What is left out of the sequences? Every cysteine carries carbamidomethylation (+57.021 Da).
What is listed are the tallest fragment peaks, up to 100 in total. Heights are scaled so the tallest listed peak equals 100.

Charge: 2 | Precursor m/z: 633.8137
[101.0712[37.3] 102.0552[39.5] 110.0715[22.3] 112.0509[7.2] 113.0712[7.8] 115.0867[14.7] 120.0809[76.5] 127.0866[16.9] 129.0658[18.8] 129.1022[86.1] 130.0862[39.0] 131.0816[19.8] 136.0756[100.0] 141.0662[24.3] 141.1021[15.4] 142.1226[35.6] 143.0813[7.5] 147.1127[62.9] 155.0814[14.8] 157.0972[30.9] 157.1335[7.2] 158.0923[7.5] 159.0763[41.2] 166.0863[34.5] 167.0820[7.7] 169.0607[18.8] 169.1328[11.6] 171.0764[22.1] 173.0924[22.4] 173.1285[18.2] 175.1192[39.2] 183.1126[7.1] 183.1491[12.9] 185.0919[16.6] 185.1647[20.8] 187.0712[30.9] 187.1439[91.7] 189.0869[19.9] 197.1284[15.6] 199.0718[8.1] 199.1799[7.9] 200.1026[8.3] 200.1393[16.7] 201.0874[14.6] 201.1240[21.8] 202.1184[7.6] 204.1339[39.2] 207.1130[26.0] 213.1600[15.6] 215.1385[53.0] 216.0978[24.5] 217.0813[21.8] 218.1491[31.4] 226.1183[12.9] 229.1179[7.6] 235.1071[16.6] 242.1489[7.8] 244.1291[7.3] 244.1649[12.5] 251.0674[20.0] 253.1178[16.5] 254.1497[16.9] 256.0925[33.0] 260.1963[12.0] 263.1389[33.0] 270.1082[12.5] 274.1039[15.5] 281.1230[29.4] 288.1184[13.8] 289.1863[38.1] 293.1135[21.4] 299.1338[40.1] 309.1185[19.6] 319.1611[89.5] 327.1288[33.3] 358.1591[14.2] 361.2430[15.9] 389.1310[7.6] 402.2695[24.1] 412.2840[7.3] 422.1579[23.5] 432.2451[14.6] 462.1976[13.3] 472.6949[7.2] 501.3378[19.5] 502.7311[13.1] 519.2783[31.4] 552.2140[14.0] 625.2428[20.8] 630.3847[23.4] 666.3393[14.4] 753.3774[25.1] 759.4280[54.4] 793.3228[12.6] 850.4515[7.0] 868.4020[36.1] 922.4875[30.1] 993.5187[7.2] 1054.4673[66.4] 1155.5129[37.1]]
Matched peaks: a_1 at 102.0552; y_1-18 at 129.1022; y_1-17 at 130.0862; imm. Y at 136.0756; y_1 at 147.1127; a_2 at 159.0763; b_2-18 at 169.0607; b_2 at 187.0712; y_2-18 at 200.1393; y_2-17 at 201.1240; int GSA at 216.0978; y_2 at 218.1491; b_3-18 at 256.0925; b_3 at 274.1039; y_3 at 289.1863; b_4-18 at 327.1288; int EEV at 358.1591; y_4 at 402.2695; int YEE at 422.1579; y_5 at 501.3378; y_6 at 630.3847; y_7 at 759.4280; y_8 at 922.4875; y_9 at 993.5187
Interpretation: EGSAYEEVLAAK - 0.99
Theoretical neutral mass: 1265.6139 Da
Matched intensity: 34%
Bond coverage: 10 of 11
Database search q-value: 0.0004
Observed mass: 1265.613 Da
Order not fixed by the main ion series: E1-G2

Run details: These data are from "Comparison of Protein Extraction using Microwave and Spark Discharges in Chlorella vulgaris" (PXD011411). Source species: Chlorella vulgaris. Experimental condition: material: whole cells; treatment: spark discharge; extract: pellet; time: directly processed. Digestion of the proteins employed trypsin. The spectra come from Q Exactive, and fragmentation was by HCD.